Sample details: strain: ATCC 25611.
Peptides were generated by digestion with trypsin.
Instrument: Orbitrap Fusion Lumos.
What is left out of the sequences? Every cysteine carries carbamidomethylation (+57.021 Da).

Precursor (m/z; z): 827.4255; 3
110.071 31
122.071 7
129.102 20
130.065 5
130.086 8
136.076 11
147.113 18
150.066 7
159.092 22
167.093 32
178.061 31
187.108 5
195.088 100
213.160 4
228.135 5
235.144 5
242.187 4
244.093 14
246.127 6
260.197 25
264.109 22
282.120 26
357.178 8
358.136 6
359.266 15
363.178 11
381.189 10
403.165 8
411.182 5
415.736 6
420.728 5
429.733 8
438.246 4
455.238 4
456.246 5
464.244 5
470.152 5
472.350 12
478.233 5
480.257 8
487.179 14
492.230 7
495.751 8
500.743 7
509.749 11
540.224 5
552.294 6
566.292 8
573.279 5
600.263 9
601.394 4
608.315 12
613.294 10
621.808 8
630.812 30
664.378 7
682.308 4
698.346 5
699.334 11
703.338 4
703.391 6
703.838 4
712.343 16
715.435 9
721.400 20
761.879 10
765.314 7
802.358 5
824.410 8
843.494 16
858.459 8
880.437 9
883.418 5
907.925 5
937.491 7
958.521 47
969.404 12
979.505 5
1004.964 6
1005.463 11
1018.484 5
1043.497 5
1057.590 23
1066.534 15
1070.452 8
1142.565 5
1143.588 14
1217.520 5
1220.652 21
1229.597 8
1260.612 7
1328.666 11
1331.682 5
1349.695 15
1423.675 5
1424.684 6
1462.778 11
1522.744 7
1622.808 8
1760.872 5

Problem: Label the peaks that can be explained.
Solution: y1 147.113 | y2 260.197 | y3 359.266 | y4 472.350 | y5 601.394 | y6 715.435 | y7 843.494 | y8 958.521 | y9 1057.590 | y10 1220.652 | y11 1349.695 | y12 1462.778 | y13 1622.808 | y14++ 880.437 | y19++ 1143.588 | b2 195.088 | b3 282.120 | b4 381.189 | b5 480.257 | b6 608.315 | b7 721.400 | b8 858.459 | b8++ 429.733 | b9 1018.484 | b9++ 509.749 | b10++ 566.292 | b11 1260.612 | b11++ 630.812 | b12 1423.675 | b12++ 712.343 | b13 1522.744 | b13++ 761.879 | b15++ 883.418 | b17++ 1004.964 | y1-H2O 129.102 | y1-NH3 130.086 | y2-H2O 242.187 | y11-H2O 1331.682 | b3-H2O 264.109 | b4-H2O 363.178 | b7-H2O 703.391 | b8-H2O++ 420.728 | b9-H2O++ 500.743 | b11-H2O++ 621.808 | b12-H2O++ 703.338 | a2 167.093 | internal-SV 187.108 | internal-LV 213.160 | internal-VQ 228.135 | internal-N[Deamidated]Q 244.093 | internal-NEL 357.178 | internal-N[Deamidated]QN 358.136 | internal-CLE 403.165 | internal-LHC 411.182 | internal-NELV 456.246 | internal-N[Deamidated]QNE 487.179 | internal-HCLE 540.224 | Imm-H 110.071 | Imm-Y 136.076 | b12-H2O++ isotope 703.838 | b17++ isotope 1005.463 | b12 isotope 1424.684

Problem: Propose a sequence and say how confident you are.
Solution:
* GHSVVQLHCLEYVN[Deamidated]QNELVLK [fairly high]

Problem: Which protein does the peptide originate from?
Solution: Lipocalin-like domain-containing protein (CTM50_11430, A0A246ESX7), residues 129 to 149; the same sequence is also encoded elsewhere (other genes: 4).

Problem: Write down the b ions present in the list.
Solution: b2, b3, b4, b5, b6, b7, b8, b9, b10, b11, b12, b13, b15 and b17.

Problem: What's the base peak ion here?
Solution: The signal at m/z 195.088 is annotated b2: the first 2 residues (GH), charge 1+.